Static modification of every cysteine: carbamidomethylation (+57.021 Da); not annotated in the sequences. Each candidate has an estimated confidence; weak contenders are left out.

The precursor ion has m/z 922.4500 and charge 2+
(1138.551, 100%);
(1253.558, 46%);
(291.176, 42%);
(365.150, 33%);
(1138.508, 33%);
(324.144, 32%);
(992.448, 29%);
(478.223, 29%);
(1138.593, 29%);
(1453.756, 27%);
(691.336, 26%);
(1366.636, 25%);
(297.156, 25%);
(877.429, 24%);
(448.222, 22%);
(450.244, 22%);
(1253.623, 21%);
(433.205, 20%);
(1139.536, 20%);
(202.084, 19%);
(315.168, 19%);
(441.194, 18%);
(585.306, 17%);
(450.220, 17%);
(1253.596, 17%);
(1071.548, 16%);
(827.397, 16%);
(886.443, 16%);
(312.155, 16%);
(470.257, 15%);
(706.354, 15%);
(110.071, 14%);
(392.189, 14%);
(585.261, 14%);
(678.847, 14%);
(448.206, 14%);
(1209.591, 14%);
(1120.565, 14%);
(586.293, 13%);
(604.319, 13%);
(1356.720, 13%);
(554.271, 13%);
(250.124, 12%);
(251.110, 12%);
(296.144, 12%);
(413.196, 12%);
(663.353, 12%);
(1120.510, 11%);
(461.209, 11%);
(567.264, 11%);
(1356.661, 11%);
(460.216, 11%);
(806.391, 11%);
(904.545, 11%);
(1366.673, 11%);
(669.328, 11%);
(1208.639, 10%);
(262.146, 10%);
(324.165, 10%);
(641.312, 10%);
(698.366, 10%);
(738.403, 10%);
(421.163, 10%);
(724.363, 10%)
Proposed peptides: {"LSNYLDPVDELHWDK": "90%"}
Molecular formula: C84H122N20O27 | Monoisotopic mass: 1842.8788 Da | Mass error: +3.6 ppm | Intensity explained: 32% | Cleavages seen: 8 of 14 | From protein: Hemocyanin (C7M84_018729, A0A3R7PEN2) | Observed mass: 1842.885 Da
Marked peaks: y2 at 262.146, y3 at 448.222, y5 at 698.366, y6 at 827.397, y9 at 1138.551, y10 at 1253.596, y11 at 1366.673, b3 at 315.168, b4 at 478.223, b6 at 706.354, y4-H2O at 567.264, y9-H2O at 1120.565, b3-H2O at 297.156, b4-H2O at 460.216, b4-NH3 at 461.209, internal DPV at 312.155, internal SNY at 365.150, imm. H at 110.071

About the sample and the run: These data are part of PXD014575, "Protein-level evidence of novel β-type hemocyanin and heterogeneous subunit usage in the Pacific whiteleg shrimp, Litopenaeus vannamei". Derived from Penaeus vannamei. Conditions of this sample: material: hemolymph. Peptides were produced with trypsin as the protease. Data were collected on TripleTOF 5600.